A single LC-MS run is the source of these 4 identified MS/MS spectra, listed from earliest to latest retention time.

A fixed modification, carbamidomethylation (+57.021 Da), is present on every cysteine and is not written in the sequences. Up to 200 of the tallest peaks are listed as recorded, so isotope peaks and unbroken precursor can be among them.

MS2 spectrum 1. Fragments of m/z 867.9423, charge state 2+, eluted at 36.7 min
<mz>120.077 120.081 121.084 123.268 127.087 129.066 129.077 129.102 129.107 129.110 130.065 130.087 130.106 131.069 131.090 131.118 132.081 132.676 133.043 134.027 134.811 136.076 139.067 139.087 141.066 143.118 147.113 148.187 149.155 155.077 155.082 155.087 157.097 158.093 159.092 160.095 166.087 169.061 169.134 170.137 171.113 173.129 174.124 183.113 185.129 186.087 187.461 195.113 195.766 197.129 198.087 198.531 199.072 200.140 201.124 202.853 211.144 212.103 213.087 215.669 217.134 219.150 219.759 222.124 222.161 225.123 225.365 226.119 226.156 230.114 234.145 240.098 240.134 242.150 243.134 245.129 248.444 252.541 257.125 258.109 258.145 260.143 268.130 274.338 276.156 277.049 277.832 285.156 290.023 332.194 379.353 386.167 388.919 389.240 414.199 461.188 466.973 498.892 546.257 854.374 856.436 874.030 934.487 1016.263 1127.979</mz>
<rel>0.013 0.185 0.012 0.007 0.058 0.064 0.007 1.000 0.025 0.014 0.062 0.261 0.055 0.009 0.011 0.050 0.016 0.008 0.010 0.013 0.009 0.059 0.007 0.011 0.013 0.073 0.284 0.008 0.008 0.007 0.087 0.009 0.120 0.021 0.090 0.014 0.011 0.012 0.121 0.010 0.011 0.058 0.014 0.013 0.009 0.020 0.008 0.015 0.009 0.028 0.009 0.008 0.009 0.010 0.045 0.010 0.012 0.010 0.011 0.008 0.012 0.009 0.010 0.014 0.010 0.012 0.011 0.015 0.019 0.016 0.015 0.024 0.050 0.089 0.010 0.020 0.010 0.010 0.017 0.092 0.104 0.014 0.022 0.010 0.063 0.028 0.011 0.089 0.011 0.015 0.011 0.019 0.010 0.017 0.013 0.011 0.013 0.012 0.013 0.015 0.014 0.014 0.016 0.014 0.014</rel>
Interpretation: [Carbamyl]-IQEQMKPFVSDIEK
P(correct): 90%
Next best: -
Precursor mass error: +2.4 ppm
Explained peaks: 120.081: immonium F; 121.084: immonium F M+1; 129.102: a1; 130.087: y1-NH3; 131.090: y1-NH3 M+1; 147.113: y1; 157.097: b1; 217.134: int. PF-CO; 225.123: int. IE-H2O; 226.156: int. KP; 230.114: int. QE-CO; 240.098: int. QE-H2O; 243.134: int. IE; 245.129: int. PF; 258.109: int. QE; 258.145: y2-H2O; 260.143: int. MK; 268.130: b2-NH3; 276.156: y2; 285.156: b2; 386.167: int. QEQ; 389.240: y3; 414.199: b3; 546.257: int. PFVSD; 934.487: y8

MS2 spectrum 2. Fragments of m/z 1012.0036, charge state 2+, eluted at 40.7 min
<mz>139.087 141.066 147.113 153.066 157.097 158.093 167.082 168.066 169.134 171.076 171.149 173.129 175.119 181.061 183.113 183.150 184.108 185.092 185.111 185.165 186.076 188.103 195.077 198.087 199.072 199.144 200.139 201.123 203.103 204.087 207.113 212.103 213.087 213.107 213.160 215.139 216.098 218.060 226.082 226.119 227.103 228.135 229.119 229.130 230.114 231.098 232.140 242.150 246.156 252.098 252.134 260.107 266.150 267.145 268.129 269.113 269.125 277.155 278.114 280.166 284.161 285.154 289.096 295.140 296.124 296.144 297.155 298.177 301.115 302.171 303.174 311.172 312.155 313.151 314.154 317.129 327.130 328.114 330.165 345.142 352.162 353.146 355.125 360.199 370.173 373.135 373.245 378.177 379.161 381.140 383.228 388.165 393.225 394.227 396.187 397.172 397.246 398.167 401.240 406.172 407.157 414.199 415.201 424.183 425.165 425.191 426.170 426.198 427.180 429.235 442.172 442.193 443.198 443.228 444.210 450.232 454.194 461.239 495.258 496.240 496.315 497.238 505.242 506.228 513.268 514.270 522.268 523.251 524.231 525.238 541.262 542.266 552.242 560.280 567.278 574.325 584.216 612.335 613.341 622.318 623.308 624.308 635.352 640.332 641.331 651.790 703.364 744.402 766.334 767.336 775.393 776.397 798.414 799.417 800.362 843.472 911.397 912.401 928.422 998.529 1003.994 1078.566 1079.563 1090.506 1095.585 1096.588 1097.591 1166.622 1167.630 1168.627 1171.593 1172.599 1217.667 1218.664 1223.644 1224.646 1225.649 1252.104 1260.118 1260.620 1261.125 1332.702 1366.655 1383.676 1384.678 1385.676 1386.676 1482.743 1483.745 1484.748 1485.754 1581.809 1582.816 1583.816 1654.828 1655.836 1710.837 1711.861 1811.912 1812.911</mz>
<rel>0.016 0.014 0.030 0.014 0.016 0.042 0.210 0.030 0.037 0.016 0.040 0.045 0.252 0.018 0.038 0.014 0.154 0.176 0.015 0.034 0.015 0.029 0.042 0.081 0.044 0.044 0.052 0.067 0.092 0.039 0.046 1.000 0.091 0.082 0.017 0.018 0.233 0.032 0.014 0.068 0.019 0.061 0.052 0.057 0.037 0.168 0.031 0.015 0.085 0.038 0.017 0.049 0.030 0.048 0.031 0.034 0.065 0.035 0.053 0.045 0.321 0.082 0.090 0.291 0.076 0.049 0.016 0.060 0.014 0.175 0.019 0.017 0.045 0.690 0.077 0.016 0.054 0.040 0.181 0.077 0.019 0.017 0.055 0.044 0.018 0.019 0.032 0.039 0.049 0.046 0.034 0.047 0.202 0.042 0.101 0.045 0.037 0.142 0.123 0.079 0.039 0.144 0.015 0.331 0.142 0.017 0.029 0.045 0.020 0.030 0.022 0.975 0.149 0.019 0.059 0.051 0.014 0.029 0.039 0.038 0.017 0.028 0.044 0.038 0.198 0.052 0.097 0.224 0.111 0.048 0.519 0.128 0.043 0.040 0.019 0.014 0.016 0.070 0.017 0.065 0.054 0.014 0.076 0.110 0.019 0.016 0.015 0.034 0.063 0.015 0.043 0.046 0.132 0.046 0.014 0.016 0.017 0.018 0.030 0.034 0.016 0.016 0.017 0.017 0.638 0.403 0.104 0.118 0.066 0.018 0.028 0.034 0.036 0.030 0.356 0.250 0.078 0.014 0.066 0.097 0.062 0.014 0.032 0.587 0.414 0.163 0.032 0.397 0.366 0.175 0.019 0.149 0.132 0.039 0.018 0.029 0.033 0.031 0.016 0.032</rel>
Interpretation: PNTEVVCGAPSIYLEFAR
P(correct): 95%
Next best: NPTEVVCGAPSIYLEFAR (prob. 5%)
Precursor mass error: +2.3 ppm
Explained peaks, taking the likeliest candidate: 157.097: int. PS-CO; 158.093: y1-NH3; 167.082: int. PS-H2O; 171.149: int. VV-CO; 173.129: int. SI-CO; 175.119: y1; 183.113: int. SI-H2O; 184.108: a2; 185.092: int. PS; 185.111: a2 M+1; 188.103: int. NT-CO; 195.077: b2-NH3; 198.087: int. NT-H2O; 199.144: int. VV; 201.123: int. SI; 203.103: int. TE-CO; 212.103: b2; 213.087: int. TE-H2O; 213.107: b2 M+1; 216.098: int. NT; 218.060: int. CG; 226.119: int. GAP; 229.119: int. EV; 229.130: y2-NH3; 231.098: int. TE; 246.156: y2; 260.107: int. VC; 277.155: int. IY; 280.166: int. PSI-H2O; 285.154: a3; 289.096: int. CGA; 295.140: b3-H2O; 296.124: b3-NH3; 296.144: b3-H2O M+1; 298.177: int. PSI; 312.155: int. TEV-H2O; 313.151: b3; 314.154: b3 M+1; 317.129: int. VCG; 327.130: int. NTE-H2O; 330.165: int. TEV; 345.142: int. NTE; 388.165: int. VCGA; 393.225: y3; 394.227: y3 M+1; 414.199: a4; 415.201: a4 M+1; 424.183: b4-H2O; 425.165: b4-NH3; 426.170: b4-NH3 M+1; 429.235: int. TEVV; 442.193: b4; 443.198: b4 M+1; 444.210: int. NTEV; 461.239: int. PSIY; 505.242: y4-NH3; 513.268: a5; 514.270: a5 M+1; 522.268: y4; 523.251: b5-H2O; 524.231: b5-NH3; 525.238: b5-NH3 M+1; 541.262: b5; 542.266: b5 M+1; 574.325: int. PSIYL; 612.335: a6; 613.341: a6 M+1; 622.318: b6-H2O; 623.308: b6-NH3; 624.308: b6-NH3 M+1; 635.352: y5; 640.332: b6; 641.331: b6 M+1; 703.364: int. PSIYLE; 798.414: y6; 799.417: y6 M+1; 800.362: b7; 911.397: b9-NH3; 912.401: b9-NH3 M+1; 928.422: b9; 998.529: y8; 1078.566: y9-NH3; 1079.563: y9-NH3 M+1; 1095.585: y9; 1096.588: y9 M+1; 1097.591: y9 M+2; 1166.622: y10; 1167.630: y10 M+1; 1168.627: y10 M+2; 1223.644: y11; 1224.646: y11 M+1; 1225.649: y11 M+2; 1366.655: y12-NH3; 1383.676: y12; 1384.678: y12 M+1; 1385.676: y12 M+2; 1386.676: y12 M+3; 1482.743: y13; 1483.745: y13 M+1; 1484.748: y13 M+2; 1485.754: y13 M+3; 1581.809: y14; 1582.816: y14 M+1; 1583.816: y14 M+2; 1811.912: y16; 1812.911: y16 M+1

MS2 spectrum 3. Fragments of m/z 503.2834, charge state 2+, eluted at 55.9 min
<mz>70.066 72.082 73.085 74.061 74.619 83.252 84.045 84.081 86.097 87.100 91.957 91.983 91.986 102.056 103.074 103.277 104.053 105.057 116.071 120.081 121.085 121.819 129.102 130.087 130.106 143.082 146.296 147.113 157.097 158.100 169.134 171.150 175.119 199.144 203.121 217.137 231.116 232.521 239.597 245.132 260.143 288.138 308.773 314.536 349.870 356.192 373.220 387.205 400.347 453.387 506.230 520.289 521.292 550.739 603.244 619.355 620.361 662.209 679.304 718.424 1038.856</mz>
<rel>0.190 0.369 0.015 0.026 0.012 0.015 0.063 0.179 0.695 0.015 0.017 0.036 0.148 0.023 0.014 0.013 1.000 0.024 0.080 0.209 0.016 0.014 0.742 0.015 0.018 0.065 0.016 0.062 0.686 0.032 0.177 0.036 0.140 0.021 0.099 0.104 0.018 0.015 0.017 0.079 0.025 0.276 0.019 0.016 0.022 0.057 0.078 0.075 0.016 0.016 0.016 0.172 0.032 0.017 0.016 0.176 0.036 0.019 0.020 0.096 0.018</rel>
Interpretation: [Carbamyl]-LMVVFPTR
P(correct): 90%
Next best: -
Precursor mass error: +4.5 ppm
Explained peaks: 70.066: immonium P; 72.082: immonium V; 73.085: immonium V M+1; 74.061: immonium T; 86.097: immonium L/I; 87.100: immonium L/I M+1; 104.053: immonium M; 105.057: immonium M M+1; 120.081: immonium F; 121.085: immonium F M+1; 129.102: a1; 130.106: a1 M+1; 157.097: b1; 158.100: b1 M+1; 171.150: int. VV-CO; 175.119: y1; 199.144: int. VV; 203.121: int. MV-CO; 231.116: int. MV; 260.143: a2; 288.138: b2; 356.192: y3-NH3; 373.220: y3; 387.205: b3; 520.289: y4; 521.292: y4 M+1; 619.355: y5; 620.361: y5 M+1; 718.424: y6

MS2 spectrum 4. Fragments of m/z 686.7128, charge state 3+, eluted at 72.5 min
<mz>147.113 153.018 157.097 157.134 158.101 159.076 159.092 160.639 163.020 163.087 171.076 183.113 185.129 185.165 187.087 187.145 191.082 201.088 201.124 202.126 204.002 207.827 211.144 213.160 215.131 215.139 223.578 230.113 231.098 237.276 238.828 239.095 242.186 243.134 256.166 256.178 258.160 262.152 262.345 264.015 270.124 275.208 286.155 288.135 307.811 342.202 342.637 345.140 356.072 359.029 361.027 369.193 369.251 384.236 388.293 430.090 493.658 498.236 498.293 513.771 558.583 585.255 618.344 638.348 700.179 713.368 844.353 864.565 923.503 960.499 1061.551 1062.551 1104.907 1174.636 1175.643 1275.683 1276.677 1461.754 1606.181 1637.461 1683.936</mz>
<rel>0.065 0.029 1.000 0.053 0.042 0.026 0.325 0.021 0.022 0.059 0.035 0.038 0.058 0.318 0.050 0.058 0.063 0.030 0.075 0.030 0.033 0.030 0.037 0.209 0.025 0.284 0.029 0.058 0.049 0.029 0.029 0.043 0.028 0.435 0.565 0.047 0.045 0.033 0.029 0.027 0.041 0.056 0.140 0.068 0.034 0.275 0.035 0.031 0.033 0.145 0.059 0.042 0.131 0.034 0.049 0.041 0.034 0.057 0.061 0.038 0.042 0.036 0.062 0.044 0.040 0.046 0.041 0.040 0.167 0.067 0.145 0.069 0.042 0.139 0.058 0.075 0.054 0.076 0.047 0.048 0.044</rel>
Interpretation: [Carbamyl]-LVLEVWTLTNEVDDLKK
P(correct): 90%
Next best: -
Precursor mass error: +5.9 ppm
Explained peaks: 147.113: y1; 157.097: b1; 158.101: b1 M+1; 159.092: immonium W; 185.165: int. VL-CO; 187.145: int. TL-CO; 213.160: int. VL; 215.139: int. TL; 242.186: int. LK; 243.134: int. LE; 256.166: b2; 258.160: int. VW-CO; 270.124: int. WT-H2O; 275.208: y2; 286.155: int. VW; 288.135: int. WT; 342.202: int. VLE; 345.140: int. TNE; 369.251: b3; 388.293: y3; 498.293: b4; 618.344: y5; 638.348: y11²⁺; 960.499: y8; 1061.551: y9; 1062.551: y9 M+1; 1174.636: y10; 1175.643: y10 M+1; 1275.683: y11; 1276.677: y11 M+1; 1461.754: y12

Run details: Digestion protease: trypsin. The measurements used Q Exactive as the mass spectrometer and HCD for fragmentation.